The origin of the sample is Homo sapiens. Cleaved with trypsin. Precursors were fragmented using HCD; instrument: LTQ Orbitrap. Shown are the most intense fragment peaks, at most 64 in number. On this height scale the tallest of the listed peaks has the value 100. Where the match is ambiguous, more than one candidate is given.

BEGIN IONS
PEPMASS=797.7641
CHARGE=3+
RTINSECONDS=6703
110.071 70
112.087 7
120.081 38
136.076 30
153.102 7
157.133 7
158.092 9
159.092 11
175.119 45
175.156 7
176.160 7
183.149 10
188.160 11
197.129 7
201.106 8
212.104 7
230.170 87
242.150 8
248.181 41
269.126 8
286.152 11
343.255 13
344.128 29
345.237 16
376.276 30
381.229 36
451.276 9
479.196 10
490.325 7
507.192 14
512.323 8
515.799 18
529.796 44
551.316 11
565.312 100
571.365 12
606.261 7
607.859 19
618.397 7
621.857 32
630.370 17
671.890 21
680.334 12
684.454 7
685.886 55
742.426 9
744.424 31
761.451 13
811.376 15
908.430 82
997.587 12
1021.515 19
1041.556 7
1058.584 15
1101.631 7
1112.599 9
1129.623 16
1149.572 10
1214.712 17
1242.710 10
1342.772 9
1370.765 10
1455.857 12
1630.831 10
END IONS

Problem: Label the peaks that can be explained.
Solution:
112.087: Imm-R-NH3
120.081: Imm-F
136.076: Imm-Y
158.092: y1-NH3
175.119: y1
230.170: intact tag
242.150: internal LQ
286.152: y2-NH3
344.128: internal PMD
381.229: b4++
490.325: b2
507.192: internal PMDY
529.796: b7++
565.312: y4
606.261: internal PMDYV
621.857: b9++
680.334: y5
685.886: b10++
742.426: b11++
744.424: b4-NH3
761.451: b4
811.376: y6
908.430: y7
1021.515: y8
1041.556: b7-NH3
1058.584: b7
1101.631: a8
1112.599: b8-NH3
1129.623: b8
1149.572: y9
1214.712: a9
1242.710: b9
1342.772: a10
1370.765: b10
1630.831: y14

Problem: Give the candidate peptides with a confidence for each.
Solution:
  [TMT6plex]-FLRDPAEALQLPMDYVQR	almost certain

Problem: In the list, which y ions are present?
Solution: y1, y4, y5, y6, y7, y8, y9 and y14.